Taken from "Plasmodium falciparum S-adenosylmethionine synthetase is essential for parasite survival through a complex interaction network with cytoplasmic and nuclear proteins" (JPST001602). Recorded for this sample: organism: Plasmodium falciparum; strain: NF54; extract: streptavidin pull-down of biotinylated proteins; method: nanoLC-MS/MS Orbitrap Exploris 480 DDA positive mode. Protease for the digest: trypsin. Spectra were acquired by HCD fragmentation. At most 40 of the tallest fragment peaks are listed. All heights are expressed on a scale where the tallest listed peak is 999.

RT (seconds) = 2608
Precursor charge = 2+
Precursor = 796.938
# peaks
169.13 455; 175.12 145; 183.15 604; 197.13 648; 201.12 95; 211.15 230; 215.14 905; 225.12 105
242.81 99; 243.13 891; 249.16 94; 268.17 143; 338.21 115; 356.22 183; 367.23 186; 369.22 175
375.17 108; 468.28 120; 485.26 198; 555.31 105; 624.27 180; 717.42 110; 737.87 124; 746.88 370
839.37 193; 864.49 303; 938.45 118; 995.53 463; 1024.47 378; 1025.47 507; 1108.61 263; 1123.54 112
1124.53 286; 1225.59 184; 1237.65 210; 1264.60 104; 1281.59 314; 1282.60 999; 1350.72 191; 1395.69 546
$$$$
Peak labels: [(717.42, "y6"), (864.49, "y7 +F"), (995.53, "y8 +M"), (1108.61, "y9 +I"), (1237.65, "y10 +E"), (1350.72, "y11 +I"), (243.13, "b2 +EI"), (356.22, "b3 +I"), (485.26, "b4 +E"), (225.12, "b2-H2O"), (338.21, "b3-H2O"), (215.14, "a2")]
What it could be:
- EIIEIMFQESLLK 99%
Mods: none; Stretches of unproven order: E1-I2, Q8-K13